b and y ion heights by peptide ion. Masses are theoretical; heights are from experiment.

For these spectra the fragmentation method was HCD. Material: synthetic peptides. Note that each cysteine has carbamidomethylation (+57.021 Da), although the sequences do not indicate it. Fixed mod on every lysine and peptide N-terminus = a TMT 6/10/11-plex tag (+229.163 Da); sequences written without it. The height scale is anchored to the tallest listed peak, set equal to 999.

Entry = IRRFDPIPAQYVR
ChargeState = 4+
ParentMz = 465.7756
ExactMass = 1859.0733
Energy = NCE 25
mz | Int. | Ion
175.119 | 40 | y1
274.187 | 30 | y2
306.522 | 999 | b5+++
338.873 | 80 | b6+++
367.203 | 170 | y6++
376.568 | 370 | b7+++
408.919 | 170 | b8+++
432.598 | 150 | b9+++
437.251 | 180 | y3
459.280 | 370 | b5++
475.284 | 110 | b10+++
564.348 | 280 | b7++
565.309 | 110 | y4
636.346 | 100 | y5
648.393 | 110 | b9++
712.422 | 50 | b10++
733.399 | 300 | y6
943.536 | 180 | y8

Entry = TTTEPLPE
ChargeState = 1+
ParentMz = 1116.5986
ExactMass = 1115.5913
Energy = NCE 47
mz | Int. | Ion
245.113 | 809 | y2
331.218 | 999 | b1
432.266 | 809 | b2
533.313 | 440 | b3
662.356 | 200 | b4
759.409 | 40 | b5

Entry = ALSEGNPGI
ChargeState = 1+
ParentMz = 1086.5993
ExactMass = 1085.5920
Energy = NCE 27
mz | Int. | Ion
286.176 | 70 | y3
301.207 | 80 | b1
414.291 | 160 | b2
501.323 | 100 | b3
630.366 | 220 | b4
673.315 | 20 | y7
687.387 | 140 | b5
786.399 | 30 | y8
801.430 | 999 | b6
898.483 | 50 | b7
955.505 | 80 | b8

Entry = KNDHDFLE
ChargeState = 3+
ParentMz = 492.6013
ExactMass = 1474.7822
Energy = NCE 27
mz | Int. | Ion
148.060 | 198 | y1
261.145 | 165 | y2
408.753 | 154 | b3++
477.282 | 121 | b4++
534.796 | 999 | b5++
608.330 | 944 | b6++
664.872 | 208 | b7++

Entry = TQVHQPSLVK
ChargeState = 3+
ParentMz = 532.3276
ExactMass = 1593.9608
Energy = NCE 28
mz | Int. | Ion
348.206 | 280 | b4++
376.276 | 160 | y1
386.760 | 310 | y5++
412.235 | 999 | b5++
450.789 | 30 | y6++
459.276 | 30 | b2
460.761 | 20 | b6++
475.344 | 170 | y2
504.277 | 60 | b7++
519.319 | 20 | y7++
558.345 | 140 | b3
560.819 | 40 | b8++
588.428 | 80 | y3
610.353 | 20 | b9++
675.460 | 80 | y4
695.404 | 220 | b4
772.513 | 599 | y5
823.462 | 130 | b5
900.572 | 10 | y6

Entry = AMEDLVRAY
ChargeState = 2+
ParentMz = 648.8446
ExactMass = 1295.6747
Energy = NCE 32
mz | Int. | Ion
182.081 | 70 | y1
253.118 | 70 | y2
301.207 | 140 | b1
409.219 | 40 | y3
432.248 | 60 | b2
508.288 | 30 | y4
522.789 | 470 | b7++
558.308 | 110 | b8++
561.290 | 120 | b3
621.372 | 709 | y5
676.317 | 999 | b4
736.399 | 120 | y6
789.401 | 470 | b5
865.441 | 70 | y7
888.470 | 210 | b6
996.482 | 160 | y8

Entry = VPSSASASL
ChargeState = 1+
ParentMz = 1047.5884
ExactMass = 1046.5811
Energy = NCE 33
mz | Int. | Ion
219.134 | 20 | y2
329.239 | 999 | b1
377.203 | 10 | y4
426.291 | 30 | b2
513.323 | 80 | b3
535.272 | 10 | y6
600.355 | 130 | b4
671.393 | 150 | b5
719.357 | 330 | y8
758.425 | 150 | b6
829.462 | 130 | b7
916.494 | 80 | b8